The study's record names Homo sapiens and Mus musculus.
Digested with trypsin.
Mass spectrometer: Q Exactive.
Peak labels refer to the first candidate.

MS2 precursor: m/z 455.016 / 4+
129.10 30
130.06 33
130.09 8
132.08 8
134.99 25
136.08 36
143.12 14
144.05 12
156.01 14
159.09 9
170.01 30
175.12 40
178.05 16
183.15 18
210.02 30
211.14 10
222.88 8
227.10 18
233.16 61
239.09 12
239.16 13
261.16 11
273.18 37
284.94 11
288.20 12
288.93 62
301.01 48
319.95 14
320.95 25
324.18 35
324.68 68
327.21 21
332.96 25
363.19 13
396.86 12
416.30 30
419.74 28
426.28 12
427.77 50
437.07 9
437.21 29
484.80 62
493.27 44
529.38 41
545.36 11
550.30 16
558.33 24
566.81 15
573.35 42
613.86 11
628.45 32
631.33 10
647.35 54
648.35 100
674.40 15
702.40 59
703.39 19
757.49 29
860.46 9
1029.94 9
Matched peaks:
- 143.12: a2
- 175.12: y1
- 288.20: y2
- 327.21: b3
- 416.30: y3
- 426.28: b4
- 427.77: y7++
- 484.80: y9++
- 529.38: y4
- 558.33: y10++
- 573.35: b5
- 613.86: y11-H2O++
- 628.45: y5
- 674.40: a6
- 702.40: b6
- 757.49: y6
Proposed peptides:
#1 AVRVFEFGGPEVLKLR (very high)
Modifications: none; Calculated mass: 1816.0359 Da; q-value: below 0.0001; Protein: Quinone oxidoreductase (CRYZ, Q08257); Protein's organism: Homo sapiens; Neutral mass: 1816.035 Da; Order taken from the database: A1-R3